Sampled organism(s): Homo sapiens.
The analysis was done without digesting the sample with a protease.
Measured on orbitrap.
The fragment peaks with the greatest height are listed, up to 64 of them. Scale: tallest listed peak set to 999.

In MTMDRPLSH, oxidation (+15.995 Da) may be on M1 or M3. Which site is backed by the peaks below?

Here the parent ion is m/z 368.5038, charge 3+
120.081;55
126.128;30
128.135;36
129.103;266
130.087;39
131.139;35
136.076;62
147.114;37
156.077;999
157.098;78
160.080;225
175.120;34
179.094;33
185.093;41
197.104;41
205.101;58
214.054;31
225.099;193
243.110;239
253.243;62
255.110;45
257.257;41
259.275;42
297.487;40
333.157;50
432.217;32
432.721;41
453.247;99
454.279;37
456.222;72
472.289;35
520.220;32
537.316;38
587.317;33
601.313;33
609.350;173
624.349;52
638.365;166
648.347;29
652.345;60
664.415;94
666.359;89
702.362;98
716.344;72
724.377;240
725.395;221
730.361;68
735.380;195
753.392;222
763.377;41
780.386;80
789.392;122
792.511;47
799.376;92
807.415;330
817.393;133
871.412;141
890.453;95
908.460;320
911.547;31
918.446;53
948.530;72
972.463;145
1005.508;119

The fragment evidence, y7 at 871.412 and y8 at 972.463, agrees with M3 but not with M1. It sits on M3: MTM[Oxidation]DRPLSH.

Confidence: highly likely, 95%
Peak annotations: y1 at 156.077; a2 at 205.101; y2-H2O at 225.099; y2 at 243.110; y4 at 453.247; RPLS internal at 454.279; TM[Oxidation]DR internal at 520.220; y5 at 609.350; y6 at 724.377; y7-CH4SO at 807.415; y7 at 871.412; y8-CH4SO at 908.460; y8 at 972.463